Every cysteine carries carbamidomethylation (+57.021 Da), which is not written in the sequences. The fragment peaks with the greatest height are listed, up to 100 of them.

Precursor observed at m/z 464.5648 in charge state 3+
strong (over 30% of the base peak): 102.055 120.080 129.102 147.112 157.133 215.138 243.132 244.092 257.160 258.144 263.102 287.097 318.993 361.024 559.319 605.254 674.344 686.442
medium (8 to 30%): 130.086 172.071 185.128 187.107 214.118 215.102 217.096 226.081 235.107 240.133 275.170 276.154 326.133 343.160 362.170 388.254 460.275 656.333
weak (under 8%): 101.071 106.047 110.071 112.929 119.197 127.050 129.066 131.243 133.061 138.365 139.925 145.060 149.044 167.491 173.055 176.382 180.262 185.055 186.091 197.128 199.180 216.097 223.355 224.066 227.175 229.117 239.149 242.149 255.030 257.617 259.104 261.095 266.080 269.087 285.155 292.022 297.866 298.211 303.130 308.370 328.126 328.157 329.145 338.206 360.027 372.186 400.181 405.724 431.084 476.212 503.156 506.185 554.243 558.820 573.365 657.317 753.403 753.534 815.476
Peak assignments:
101.071,Imm-Q
102.055,Imm-E
120.080,Imm-F
129.102,y1-H2O
130.086,y1-NH3
147.112,y1
235.107,a2
257.160,y2-H2O
258.144,y2-NH3
263.102,b2
275.170,y2
285.155,internal-GNI
287.097,internal-DGN
329.145,internal-DVN
343.160,internal-VNE
362.170,b3
388.254,y3
400.181,internal-LDGN
476.212,b4
559.319,y5
605.254,b5
656.333,y6-H2O
657.317,y6-NH3
674.344,y6
Best candidate: FDVNELDGNIQK
How sure: near certain, 99%
Mods: none; Monoisotopic mass: 1390.6729 Da; Precursor error: -0.2 ppm; Precursor neutral mass: 1390.673 Da; Residues the ladder does not order: F1-D2, G8-N9

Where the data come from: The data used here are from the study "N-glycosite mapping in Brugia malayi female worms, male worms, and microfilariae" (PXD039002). The sample analysed here came from Brugia malayi. Conditions of this sample: material: whole worms; time: adult female; treatment: PNGase F deglycosylation in 18O water; extract: total tryptic peptides (no enrichment). Proteolysis: trypsin. Spectra from Q Exactive, fragmentation method HCD.